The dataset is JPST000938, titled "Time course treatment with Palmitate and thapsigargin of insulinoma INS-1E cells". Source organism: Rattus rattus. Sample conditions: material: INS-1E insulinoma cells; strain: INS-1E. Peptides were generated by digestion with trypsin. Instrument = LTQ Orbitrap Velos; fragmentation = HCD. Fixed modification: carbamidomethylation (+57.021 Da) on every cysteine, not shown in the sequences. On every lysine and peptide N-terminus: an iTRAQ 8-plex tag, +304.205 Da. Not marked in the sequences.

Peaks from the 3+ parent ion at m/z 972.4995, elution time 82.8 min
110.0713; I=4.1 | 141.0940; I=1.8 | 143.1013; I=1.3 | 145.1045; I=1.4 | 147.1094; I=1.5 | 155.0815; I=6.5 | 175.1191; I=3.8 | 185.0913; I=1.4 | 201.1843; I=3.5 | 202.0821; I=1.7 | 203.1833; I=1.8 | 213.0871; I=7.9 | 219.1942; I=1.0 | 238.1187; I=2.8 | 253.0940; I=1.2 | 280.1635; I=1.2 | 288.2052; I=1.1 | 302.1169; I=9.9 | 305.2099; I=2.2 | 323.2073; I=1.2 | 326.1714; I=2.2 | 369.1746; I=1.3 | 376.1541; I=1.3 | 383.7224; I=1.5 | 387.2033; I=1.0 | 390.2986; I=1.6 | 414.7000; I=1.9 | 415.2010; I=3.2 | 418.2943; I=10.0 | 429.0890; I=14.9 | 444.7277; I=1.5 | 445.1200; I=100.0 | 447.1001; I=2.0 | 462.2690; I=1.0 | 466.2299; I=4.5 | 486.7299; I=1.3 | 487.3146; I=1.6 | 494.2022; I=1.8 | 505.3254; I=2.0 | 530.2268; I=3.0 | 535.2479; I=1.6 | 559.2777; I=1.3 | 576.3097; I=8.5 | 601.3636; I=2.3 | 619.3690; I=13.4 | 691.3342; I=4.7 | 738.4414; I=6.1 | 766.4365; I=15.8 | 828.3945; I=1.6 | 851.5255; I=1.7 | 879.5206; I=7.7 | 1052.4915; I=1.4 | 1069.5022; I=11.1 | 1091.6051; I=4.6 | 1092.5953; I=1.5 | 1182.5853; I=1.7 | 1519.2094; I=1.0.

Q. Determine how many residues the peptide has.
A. A total of 24 residues.

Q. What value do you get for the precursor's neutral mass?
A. Neutral mass = 3 × (m/z − 1.00728) = 2914.477 Da.

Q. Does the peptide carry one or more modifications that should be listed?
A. Yes, the peptide bears oxidation on M11.

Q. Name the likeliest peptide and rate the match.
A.
1) LSNFLPDLPGM[+15.9949]IDLPGSHDNSSLR	near certain

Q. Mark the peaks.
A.
| m/z | ion |
|---|---|
| 175.12 | y1 |
| 288.21 | y2 |
| 462.27 | y4 |
| 576.31 | y5 |
| 691.33 | y6 |
| 828.39 | y7 |
| 414.70 | y7++ |
| 486.73 | y9++ |
| 1069.50 | y10 |
| 535.25 | y10++ |
| 1182.59 | y11 |
| 418.29 | b1 |
| 505.33 | b2 |
| 619.37 | b3 |
| 766.44 | b4 |
| 879.52 | b5 |
| 1091.61 | b7 |
| 559.28 | y5-NH3 |
| 1052.49 | y10-NH3 |
| 487.31 | b2-H2O |
| 601.36 | b3-H2O |
| 390.30 | a1 |
| 738.44 | a4 |
| 851.53 | a5 |
| 302.12 | PGM[+15.9949] internal |
| 326.17 | LPD internal |
| 376.15 | M[+15.9949]ID internal |
| 415.20 | LPGM[+15.9949] internal |
| 494.20 | PGSHD internal |
| 530.23 | PGM[+15.9949]ID internal |
| 110.07 | H immonium |
| 305.21 | cleaved tag |
| 1092.60 | b7 iso1 |

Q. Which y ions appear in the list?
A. y1, y2, y4, y5, y6, y7, y9, y10 and y11.

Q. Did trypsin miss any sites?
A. None.